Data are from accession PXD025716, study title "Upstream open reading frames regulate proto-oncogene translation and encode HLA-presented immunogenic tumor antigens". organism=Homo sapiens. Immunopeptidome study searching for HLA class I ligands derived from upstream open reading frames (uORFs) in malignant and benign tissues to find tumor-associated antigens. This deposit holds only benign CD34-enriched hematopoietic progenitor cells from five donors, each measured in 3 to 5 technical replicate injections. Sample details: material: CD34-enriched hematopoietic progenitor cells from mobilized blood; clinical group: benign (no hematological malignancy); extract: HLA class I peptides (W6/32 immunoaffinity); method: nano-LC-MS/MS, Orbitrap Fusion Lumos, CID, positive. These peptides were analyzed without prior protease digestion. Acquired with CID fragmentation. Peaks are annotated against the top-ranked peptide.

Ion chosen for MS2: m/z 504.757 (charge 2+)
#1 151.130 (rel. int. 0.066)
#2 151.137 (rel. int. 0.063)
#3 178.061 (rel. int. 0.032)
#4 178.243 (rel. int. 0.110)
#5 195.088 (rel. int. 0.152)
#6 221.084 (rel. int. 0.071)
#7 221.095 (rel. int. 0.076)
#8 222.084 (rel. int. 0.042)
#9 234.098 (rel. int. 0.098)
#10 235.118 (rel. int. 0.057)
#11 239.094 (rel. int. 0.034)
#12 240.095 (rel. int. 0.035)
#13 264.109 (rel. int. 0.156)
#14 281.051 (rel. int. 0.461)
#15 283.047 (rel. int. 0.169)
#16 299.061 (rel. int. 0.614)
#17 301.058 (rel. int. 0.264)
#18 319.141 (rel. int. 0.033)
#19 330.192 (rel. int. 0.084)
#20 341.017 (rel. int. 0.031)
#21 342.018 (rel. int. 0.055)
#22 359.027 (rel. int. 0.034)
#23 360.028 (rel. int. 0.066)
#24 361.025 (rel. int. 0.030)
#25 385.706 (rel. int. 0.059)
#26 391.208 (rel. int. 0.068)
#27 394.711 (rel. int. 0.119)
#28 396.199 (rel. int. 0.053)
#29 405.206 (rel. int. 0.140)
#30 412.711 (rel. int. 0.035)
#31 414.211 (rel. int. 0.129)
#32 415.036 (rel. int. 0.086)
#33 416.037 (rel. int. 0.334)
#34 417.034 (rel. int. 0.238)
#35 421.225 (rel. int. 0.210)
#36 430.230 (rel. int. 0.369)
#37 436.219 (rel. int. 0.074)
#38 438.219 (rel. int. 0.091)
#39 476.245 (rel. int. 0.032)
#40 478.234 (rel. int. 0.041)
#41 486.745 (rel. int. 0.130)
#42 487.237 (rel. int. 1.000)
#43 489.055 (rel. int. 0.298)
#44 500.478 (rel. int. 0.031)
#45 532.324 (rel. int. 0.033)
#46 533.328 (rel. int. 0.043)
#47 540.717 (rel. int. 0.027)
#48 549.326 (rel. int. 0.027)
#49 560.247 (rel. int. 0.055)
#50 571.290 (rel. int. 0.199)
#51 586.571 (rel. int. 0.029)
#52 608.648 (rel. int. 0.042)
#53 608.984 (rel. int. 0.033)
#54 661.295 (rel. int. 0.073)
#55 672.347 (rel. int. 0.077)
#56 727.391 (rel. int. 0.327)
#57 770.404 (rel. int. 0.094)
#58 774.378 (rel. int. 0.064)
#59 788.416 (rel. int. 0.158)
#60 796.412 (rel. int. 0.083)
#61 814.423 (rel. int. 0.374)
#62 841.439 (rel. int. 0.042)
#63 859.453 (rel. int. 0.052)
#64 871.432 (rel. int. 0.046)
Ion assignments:
814.423 y8
430.230 b9²⁺
727.391 y7
421.225 b9-H2O²⁺
571.290 y6
788.416 b8
264.109 b3-H2O
195.088 b2
394.711 b8²⁺
770.404 b8-H2O
438.219 b4
796.412 y8-H2O
221.095 y2
385.706 b8-H2O²⁺
859.453 b9
841.439 b9-H2O
476.245 y9²⁺
Shortlist:
1. GHSRPPGVAM | 0.99
PTMs: none; Elemental formula: C42H69N15O12S; Calculated monoisotopic mass: 1007.4971 Da; Share of listed intensity explained: 31%; Cleavages seen: 6 of 9; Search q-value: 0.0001; Precursor neutral mass: 1007.499 Da; Order not shown by the fragments: P5-V8